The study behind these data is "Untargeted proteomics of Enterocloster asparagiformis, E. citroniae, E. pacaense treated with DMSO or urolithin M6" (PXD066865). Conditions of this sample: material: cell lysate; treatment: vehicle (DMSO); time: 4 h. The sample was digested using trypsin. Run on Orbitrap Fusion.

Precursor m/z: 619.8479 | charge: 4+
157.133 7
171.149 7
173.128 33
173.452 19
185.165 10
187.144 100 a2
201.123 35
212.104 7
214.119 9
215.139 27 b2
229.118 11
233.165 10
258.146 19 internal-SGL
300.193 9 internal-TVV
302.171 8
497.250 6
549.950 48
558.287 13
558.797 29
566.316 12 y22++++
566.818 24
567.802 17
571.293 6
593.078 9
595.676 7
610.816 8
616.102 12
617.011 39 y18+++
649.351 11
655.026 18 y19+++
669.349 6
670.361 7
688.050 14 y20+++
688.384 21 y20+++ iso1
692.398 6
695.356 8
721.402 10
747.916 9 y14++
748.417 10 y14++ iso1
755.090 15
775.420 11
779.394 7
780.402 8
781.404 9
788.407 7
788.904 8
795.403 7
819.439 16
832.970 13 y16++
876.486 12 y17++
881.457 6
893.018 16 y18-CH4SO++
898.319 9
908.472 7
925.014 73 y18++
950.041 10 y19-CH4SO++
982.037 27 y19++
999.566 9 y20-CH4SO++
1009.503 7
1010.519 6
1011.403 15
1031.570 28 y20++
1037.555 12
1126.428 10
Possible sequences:
#1 TLTVVNPSGLHLRPAGVLSQAAM(ox)K (0.90)
Mods: oxidation on M23
Molecular formula: C108H186N32O32S
Calculated monoisotopic mass: 2475.3632 Da
Precursor error: -0.3 ppm
Source protein: Phosphocarrier, HPr family (CLOSTASPAR_02284, C0CZ57)
Location: 5-28
Precursor neutral mass: 2475.362 Da
Order taken from the database: T1-L2, T3-V4, G9-L10, H11-K24